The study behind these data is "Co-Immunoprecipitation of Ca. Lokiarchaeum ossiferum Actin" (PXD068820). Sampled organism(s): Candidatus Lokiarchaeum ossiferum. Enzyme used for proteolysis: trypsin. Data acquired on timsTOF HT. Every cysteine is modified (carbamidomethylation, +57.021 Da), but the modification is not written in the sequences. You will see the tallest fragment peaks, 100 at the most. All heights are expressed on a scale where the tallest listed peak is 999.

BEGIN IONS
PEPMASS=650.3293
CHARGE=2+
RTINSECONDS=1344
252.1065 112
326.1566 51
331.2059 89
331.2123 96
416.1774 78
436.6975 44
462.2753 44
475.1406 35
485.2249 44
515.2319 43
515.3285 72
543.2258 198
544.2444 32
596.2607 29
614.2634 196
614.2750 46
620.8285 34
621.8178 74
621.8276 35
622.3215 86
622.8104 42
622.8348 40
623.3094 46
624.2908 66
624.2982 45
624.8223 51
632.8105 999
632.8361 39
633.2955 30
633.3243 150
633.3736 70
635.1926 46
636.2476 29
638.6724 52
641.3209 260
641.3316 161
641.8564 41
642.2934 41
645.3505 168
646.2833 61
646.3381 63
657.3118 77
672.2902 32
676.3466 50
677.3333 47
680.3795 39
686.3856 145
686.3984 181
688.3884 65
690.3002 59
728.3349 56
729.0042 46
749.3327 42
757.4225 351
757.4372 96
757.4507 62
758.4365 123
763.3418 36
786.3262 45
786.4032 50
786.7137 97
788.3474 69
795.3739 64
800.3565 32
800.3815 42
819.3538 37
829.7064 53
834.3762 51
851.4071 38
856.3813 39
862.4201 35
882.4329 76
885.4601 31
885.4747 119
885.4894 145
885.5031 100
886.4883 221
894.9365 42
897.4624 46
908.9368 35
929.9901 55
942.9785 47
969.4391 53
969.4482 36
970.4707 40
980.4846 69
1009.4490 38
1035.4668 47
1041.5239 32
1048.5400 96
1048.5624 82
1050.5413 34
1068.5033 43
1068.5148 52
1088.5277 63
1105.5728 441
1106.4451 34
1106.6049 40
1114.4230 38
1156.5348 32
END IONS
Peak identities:
| m/z | ion |
|---|---|
| 331.21 | y3 |
| 515.33 | y5 |
| 686.40 | y7 |
| 757.44 | y8 |
| 885.49 | y9 |
| 1048.56 | y10 |
| 1105.57 | y11 |
| 621.82 | y12++ |
| 252.11 | b3 |
| 543.23 | b5 |
| 614.26 | b6 |
| 856.38 | b9 |
| 969.45 | b10 |
| 485.22 | b10++ |
| 1068.51 | b11 |
| 1088.53 | y11-NH3 |
| 596.26 | b6-H2O |
| 515.23 | a5 |
| 641.32 | precursor-H2O++ |
| 622.32 | y12++ M+1 |
Top hit: GHGYQAGNAIVGR [99%]
Modifications: none | Monoisotopic mass: 1298.6480 Da | Cleavages seen: 10 of 12 | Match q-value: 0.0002 | Order not fixed by the main ion series: G7-N8, G12-R13